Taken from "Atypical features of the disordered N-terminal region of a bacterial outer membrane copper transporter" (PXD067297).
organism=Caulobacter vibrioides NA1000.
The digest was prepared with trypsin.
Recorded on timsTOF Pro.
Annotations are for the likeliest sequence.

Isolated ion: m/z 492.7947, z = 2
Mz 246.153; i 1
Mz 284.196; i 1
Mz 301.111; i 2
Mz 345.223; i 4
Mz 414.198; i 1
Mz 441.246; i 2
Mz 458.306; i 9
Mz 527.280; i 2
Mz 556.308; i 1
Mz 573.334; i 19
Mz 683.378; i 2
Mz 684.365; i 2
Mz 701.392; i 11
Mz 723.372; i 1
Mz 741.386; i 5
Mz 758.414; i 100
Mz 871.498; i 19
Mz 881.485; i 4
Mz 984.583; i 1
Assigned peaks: 246.153 = y2 +AR, 345.223 = y3 +V, 458.306 = y4 +I, 573.334 = y5 +D, 701.392 = y6 +Q, 758.414 = y7 +G, 871.498 = y8 +L, 284.196 = b3 +LLG, 527.280 = b5 +QD, 556.308 = y5-NH3, 683.378 = y6-H2O, 684.365 = y6-NH3, 741.386 = y7-NH3, 984.583 = precursor, 301.111 = GQD internal, 414.198 = LGQD internal
Best candidate: LLGQDIVAR [high]
Monoisotopic mass: 983.5764 Da | Error: -1.6 ppm | Bonds covered: 7 of 8 | From protein: NADH-quinone oxidoreductase subunit C (nuoC, Q9A6X2) | Position in protein: 7-15 | Protein's organism: Caulobacter vibrioides | Precursor neutral mass: 983.575 Da